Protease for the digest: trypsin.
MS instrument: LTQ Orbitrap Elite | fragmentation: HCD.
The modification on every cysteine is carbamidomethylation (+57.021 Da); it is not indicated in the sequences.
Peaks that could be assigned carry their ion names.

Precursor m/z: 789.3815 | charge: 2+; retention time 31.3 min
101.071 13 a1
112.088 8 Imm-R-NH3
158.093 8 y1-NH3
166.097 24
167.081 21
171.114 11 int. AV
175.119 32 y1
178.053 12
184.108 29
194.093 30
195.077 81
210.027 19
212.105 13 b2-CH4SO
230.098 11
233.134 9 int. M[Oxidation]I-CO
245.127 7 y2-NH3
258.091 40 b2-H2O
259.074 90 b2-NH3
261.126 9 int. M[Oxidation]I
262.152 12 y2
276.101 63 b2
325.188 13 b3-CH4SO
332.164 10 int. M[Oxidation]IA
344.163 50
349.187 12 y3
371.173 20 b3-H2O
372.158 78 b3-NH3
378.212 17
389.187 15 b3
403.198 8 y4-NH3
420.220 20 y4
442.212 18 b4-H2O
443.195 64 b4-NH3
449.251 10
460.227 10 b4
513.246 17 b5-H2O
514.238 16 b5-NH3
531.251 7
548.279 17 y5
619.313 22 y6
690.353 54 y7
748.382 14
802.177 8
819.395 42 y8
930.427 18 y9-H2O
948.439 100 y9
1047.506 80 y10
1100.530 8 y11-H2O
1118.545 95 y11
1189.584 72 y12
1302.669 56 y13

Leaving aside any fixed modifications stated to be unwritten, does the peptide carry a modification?
Yes, this peptide carries oxidation on M2.

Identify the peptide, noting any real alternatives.
QM[Oxidation]IAAVEEAAQASSR
Probability correct: 99%